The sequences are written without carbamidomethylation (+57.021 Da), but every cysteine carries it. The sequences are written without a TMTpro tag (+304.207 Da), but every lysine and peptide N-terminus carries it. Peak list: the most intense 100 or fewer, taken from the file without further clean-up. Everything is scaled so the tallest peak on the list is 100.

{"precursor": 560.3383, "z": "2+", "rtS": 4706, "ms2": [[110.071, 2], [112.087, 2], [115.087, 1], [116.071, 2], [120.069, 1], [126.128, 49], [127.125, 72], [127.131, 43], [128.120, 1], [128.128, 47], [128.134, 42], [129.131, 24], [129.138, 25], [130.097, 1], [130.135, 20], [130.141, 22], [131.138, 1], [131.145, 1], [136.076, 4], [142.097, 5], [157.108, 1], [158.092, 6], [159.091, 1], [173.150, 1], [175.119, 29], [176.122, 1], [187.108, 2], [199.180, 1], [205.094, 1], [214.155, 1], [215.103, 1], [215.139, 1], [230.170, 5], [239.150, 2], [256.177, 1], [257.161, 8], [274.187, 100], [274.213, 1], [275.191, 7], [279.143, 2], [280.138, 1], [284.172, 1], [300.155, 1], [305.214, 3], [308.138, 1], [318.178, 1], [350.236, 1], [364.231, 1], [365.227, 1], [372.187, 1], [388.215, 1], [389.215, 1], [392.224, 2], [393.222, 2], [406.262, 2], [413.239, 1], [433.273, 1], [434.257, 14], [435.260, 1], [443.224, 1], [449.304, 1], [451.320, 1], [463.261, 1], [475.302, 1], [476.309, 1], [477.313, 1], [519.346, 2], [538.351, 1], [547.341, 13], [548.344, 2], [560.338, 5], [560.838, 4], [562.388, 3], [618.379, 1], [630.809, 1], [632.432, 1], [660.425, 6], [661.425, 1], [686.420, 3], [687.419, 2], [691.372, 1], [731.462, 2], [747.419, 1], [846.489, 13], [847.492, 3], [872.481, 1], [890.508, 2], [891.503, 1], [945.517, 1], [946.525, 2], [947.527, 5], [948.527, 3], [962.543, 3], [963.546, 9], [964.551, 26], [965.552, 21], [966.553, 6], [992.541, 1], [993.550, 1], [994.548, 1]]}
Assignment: EIIADVR
Match confidence: very strong, 99%
Next best: none found
Mods: only the fixed ones
Error: +0.0 ppm
Backbone bonds with an ion: 6 of 6
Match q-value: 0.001
Protein match: Kinase D-interacting substrate of 220 kDa (KIDINS220, Q9ULH0)
Protein positions: 1060-1066
Organism: Homo sapiens
Order not fixed by the main ion series: none
Identified fragments:
175.119	y1
274.187	y2
389.215	y3
686.420	y6
434.257	b1
547.341	b2
660.425	b3
731.462	b4
846.489	b5
157.108	y1-18
158.092	y1-17
256.177	y2-18
257.161	y2-17
372.187	y3-17
443.224	y4-17
406.262	a1
519.346	a2
632.432	a3
560.338	p(2+)
187.108	internal-DV-28
215.103	internal-DV
300.155	internal-IAD
413.239	internal-IIAD
112.087	imm(R-17)
305.214	whole tag
126.128	tag reporter
127.125	tag reporter
127.131	tag reporter
128.128	tag reporter
128.134	tag reporter
129.131	tag reporter
129.138	tag reporter
130.135	tag reporter
130.141	tag reporter
131.138	tag reporter
131.145	tag reporter
176.122	y1+i
275.191	y2+i
435.260	b1+i
548.344	b2+i
560.838	p(2+)+i
661.425	b3+i
687.419	y6+i
847.492	b5+i

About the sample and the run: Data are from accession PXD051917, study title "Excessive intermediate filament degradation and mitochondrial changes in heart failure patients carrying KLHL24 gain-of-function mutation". Sample species: Homo sapiens. Enzyme: trypsin. Measured on Orbitrap Exploris 480 (HCD).